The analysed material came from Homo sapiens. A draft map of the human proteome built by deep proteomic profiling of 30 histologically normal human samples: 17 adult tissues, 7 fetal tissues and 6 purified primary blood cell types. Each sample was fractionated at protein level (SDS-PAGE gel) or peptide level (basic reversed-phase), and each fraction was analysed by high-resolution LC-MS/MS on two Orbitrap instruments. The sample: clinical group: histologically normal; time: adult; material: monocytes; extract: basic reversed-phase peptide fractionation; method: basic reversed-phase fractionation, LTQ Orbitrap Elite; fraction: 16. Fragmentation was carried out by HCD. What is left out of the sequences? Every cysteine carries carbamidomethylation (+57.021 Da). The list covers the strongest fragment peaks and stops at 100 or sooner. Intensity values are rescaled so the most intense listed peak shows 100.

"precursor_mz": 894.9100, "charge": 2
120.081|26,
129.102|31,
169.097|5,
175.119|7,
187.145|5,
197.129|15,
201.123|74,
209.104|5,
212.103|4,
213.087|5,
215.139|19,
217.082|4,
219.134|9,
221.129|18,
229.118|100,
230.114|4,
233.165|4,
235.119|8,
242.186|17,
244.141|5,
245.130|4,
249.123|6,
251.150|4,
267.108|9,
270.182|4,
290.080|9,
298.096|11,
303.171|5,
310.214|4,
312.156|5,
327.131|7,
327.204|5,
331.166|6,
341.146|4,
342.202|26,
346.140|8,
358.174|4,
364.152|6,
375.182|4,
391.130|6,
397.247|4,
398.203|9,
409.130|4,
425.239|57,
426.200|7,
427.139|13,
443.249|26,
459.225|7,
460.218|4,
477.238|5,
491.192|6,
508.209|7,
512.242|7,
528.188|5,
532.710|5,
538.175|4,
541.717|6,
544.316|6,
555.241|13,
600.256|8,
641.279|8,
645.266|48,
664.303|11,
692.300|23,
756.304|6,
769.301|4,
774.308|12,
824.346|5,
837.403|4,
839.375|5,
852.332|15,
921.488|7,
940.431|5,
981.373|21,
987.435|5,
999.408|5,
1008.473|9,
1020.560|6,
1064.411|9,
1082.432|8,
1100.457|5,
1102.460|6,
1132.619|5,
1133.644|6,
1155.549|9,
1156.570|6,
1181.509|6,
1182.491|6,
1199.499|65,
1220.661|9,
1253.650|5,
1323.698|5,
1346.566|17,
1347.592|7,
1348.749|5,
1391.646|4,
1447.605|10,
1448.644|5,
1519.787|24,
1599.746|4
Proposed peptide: DLLTFPDNVEHCETV - confident
Modified residues: only the fixed ones | Monoisotopic mass: 1787.8036 Da | Precursor error: +1.0 ppm | Share of listed intensity explained: 60% | Protein: Structural maintenance of chromosomes flexible hinge domain-containing protein 1 (SMCHD1, A6NHR9) | Stretches of unproven order: P6-V9, C12-E13, T14-V15
What each peak is: {"b2": 229.118, "a2": 201.123, "y10": 1199.499, "b4-H2O": 425.239, "y5": 645.266, "F immonium": 120.081, "b4": 443.249, "b3": 342.202, "internal-PDNVEH": 692.300, "internal-LT": 215.139, "internal-TF-CO": 221.129, "y11": 1346.566, "internal-LT-H2O": 197.129, "internal-EHC": 427.139, "internal-PDNVE": 555.241, "y6": 774.308, "internal-HC": 298.096, "y12": 1447.605, "y2": 219.134, "internal-EH": 267.108, "internal-CE": 290.080, "y10 2+": 600.256, "internal-PDNV": 426.200, "internal-PDN": 327.131, "y4": 508.209, "internal-TF": 249.123, "y6-H2O": 756.304, "internal-CET": 391.130, "internal-HCET": 528.188, "internal-LT-CO": 187.145, "internal-PD": 213.087, "internal-EHC-H2O": 409.130, "internal-FP": 245.130, "y14 2+": 837.403}